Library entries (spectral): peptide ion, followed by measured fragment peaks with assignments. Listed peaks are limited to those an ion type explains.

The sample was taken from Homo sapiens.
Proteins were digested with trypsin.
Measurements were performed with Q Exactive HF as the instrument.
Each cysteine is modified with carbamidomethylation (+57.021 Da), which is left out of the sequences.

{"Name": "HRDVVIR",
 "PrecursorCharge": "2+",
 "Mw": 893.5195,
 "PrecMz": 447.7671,
 "msms": {"110.072": [68, "H immonium"], "112.087": [9, "R-17 immonium"], "158.092": [15, "y1-17"], "175.119": [100, "y1"], "271.176": [16, "y2-17"], "277.141": [22, "b2-17"], "294.167": [13, "b2"], "304.169": [10, "b5^2"], "379.235": [15, "y6^2"], "392.171": [3, "b3-17"], "409.193": [17, "b3"], "439.254": [83, "p-17^2"], "486.340": [30, "y4"], "508.259": [13, "b4"], "579.335": [11, "a5"], "584.334": [4, "y5-17"], "590.306": [9, "b5-17"], "601.368": [45, "y5"], "607.331": [44, "b5"], "692.419": [24, "a6"], "720.418": [22, "b6"], "740.439": [16, "y6-17"]}}
Conf.: 99%

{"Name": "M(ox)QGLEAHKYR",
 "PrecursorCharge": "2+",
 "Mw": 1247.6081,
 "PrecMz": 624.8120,
 "msms": {"101.072": [11, "Q immonium"], "110.072": [13, "H immonium"], "136.075": [3, "Y immonium"], "175.119": [28, "y1"], "212.103": [16, "b2-64"], "259.076": [10, "b2-17"], "266.160": [2, "internal-HK"], "269.124": [10, "b3-64"], "276.102": [33, "b2"], "333.123": [20, "b3"], "337.692": [3, "y5^2"], "338.182": [28, "y2"], "402.215": [4, "y6^2"], "418.214": [4, "a4"], "446.207": [3, "b4"], "466.280": [19, "y3"], "487.265": [14, "y8^2"], "542.286": [4, "y9-18^2"], "542.777": [15, "y9-17^2"], "592.812": [58, "p-64^2"], "603.336": [30, "y4"], "615.813": [13, "p-18^2"], "674.373": [41, "y5"], "803.416": [55, "y6"], "916.498": [14, "y7"], "956.487": [4, "y8-17"], "973.522": [100, "y8"], "1101.578": [11, "y9"]}}
Conf.: 99%

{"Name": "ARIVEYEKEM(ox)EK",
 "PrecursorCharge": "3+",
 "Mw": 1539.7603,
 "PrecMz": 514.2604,
 "msms": {"102.055": [41, "E immonium"], "129.102": [100, "y1-18"], "130.087": [18, "y1-17"], "136.076": [82, "Y immonium"], "147.113": [37, "y1"], "211.118": [9, "b2-17"], "440.298": [36, "b4"], "552.234": [11, "y4"], "569.342": [88, "b5"], "680.332": [16, "y5"], "704.409": [10, "a6"], "732.407": [14, "b6"], "861.447": [12, "b7"]}}
Conf.: 99%

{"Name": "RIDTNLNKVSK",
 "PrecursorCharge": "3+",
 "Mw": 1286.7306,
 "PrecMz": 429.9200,
 "msms": {"112.087": [4, "R-17 immonium"], "129.102": [100, "y1-18"], "129.113": [4, "a1"], "130.086": [52, "y1-17"], "147.113": [66, "y1"], "187.108": [4, "internal-VS"], "216.135": [11, "y2-18"], "228.134": [4, "internal-NL"], "234.145": [37, "y2"], "243.146": [15, "internal-NK"], "270.192": [14, "b2"], "315.203": [4, "y3-18"], "333.215": [24, "y3"], "342.216": [18, "internal-NKV"], "356.232": [3, "internal-LNK"], "385.221": [65, "b3"], "461.313": [13, "y4"], "468.257": [13, "b4-18"], "486.268": [38, "b4"], "518.800": [4, "b9-18^2"], "527.806": [4, "b9^2"], "558.328": [4, "y5-17"], "575.350": [24, "y5"], "600.311": [78, "b5"], "685.403": [7, "a6"], "688.439": [7, "y6"], "713.396": [17, "b6"], "827.445": [5, "b7"]}}
Conf.: 90%